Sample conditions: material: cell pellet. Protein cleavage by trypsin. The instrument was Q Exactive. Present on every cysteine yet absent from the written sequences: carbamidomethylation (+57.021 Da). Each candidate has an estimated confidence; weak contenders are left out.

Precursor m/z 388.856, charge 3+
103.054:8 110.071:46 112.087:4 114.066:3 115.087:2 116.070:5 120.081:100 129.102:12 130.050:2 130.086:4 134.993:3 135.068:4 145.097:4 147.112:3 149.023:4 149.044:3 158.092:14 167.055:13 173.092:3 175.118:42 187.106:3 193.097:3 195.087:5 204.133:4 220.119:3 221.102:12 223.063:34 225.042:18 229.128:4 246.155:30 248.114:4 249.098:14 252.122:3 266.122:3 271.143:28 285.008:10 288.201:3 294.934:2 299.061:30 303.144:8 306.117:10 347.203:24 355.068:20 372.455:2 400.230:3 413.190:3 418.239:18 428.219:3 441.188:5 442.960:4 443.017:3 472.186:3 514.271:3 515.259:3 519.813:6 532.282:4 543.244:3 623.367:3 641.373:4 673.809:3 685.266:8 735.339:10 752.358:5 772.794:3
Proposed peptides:
- FQHGYNATAR 99%
Elemental formula: C51H73N17O15 | Theoretical neutral mass: 1163.5472 Da | Explained intensity: 50% | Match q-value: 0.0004
Explained peaks:
110.071,H immonium
112.087,R-NH3 immonium
120.081,F immonium
145.097,internal AT-CO
158.092,y1-NH3
173.092,internal AT
175.118,y1
195.087,internal HG
229.128,y2-NH3
246.155,y2
266.122,internal QH
347.203,y3
400.230,y4-H2O
413.190,b3
418.239,y4
514.271,y5-H2O
515.259,y5-NH3
532.282,y5
735.339,y7-NH3
752.358,y7